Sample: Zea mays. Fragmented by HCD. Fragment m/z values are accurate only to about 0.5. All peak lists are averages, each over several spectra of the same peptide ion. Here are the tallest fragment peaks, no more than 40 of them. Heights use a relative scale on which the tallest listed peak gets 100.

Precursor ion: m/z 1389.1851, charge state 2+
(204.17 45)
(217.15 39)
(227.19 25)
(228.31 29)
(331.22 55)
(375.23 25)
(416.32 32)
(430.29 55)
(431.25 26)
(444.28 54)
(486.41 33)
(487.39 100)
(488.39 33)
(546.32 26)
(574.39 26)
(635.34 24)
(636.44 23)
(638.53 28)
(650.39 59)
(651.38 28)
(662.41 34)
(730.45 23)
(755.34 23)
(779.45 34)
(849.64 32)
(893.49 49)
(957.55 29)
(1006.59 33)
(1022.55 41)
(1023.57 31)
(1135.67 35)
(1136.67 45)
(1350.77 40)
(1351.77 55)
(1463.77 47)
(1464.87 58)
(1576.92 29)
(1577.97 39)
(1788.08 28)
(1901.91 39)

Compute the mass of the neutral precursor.
By the relation M = (m/z − 1.00728) × 2, M is 2776.356 Da.

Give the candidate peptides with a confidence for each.
SENLFASQGGPIILSQIENEYGPEGK
Confidence: 0.99

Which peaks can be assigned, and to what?
y(2) (204.17); b(2) (217.15); b(3) (331.22); a(4) (416.32); y(4) (430.29); b(4) (444.28); y(5) (487.39); y(5) 13C (488.39); b(5)-NH3 (574.39); y(6) (650.39); y(6) 13C (651.38); b(6) (662.41); y(7) (779.45); y(8) (893.49); y(9) (1022.55); y(9) 13C (1023.57); y(10) (1135.67); y(12) (1350.77); y(13) (1463.77); y(14) (1576.92)

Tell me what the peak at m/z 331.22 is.
At m/z 331.22: b(3), corresponding to the first 3 residues (SEN), charge 1+.

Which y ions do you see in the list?
y2, y4, y5, y6, y7, y8, y9, y10, y12, y13 and y14.

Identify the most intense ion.
m/z 487.39 is labelled y(5), which refers to the last 5 residues (GPEGK), charge 1+.

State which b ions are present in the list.
b2, b3, b4 and b6.